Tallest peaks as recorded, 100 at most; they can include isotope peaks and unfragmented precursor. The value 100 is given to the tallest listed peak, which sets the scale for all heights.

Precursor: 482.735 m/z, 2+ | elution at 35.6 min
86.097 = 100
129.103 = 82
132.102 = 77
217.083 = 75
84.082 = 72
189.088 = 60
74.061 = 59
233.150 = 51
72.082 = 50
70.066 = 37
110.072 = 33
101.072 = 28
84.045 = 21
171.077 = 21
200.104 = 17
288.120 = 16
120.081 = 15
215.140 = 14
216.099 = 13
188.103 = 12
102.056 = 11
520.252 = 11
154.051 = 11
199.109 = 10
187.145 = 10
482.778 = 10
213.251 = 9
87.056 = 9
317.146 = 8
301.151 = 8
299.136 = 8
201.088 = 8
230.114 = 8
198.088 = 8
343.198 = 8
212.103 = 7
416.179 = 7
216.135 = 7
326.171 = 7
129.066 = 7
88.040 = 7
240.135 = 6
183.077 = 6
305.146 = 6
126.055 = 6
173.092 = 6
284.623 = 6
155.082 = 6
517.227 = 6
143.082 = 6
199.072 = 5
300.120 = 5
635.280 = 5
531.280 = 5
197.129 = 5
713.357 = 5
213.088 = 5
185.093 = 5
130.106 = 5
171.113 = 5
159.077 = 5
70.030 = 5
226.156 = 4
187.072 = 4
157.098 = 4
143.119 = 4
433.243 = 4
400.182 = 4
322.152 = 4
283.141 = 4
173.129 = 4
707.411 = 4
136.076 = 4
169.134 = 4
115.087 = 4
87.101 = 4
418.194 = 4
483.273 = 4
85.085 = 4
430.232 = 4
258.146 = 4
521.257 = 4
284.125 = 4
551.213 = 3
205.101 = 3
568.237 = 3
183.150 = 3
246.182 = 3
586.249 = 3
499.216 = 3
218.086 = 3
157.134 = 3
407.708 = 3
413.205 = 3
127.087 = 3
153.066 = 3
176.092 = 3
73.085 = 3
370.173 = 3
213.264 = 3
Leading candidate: SEAQTSQTL
Probability: 99%
Matched intensity: 46%
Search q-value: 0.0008
Protein: Centlein (CNTLN, Q9NXG0)
Taxon: Homo sapiens
What each peak is: 74.06: imm(T), 84.05: imm(E-18), 86.10: imm(L/I), 87.10: imm(L/I) iso1, 101.07: imm(Q), 102.06: imm(E), 132.10: y1, 189.09: a2, 199.07: b2-18, 215.14: y2-18, 217.08: b2, 218.09: b2 iso1, 233.15: y2, 283.14: int. AQT-18, 288.12: b3, 299.14: int. QTS-18, 301.15: int. AQT, 317.15: int. QTS, 343.20: y3-18, 416.18: b4, 418.19: int. TSQT, 430.23: y4-18, 499.22: b5-18, 517.23: b5, 531.28: y5-18, 586.25: b6-18

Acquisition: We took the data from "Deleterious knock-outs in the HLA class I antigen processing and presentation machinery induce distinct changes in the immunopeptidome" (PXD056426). Organism: Homo sapiens. Conditions of this sample: strain: HAP1; material: cultured cells; extract: HLA class I immunopeptides (W6/32 immunoprecipitation). Digestion protocol: none (no protease). Setup: Q Exactive HF, HCD.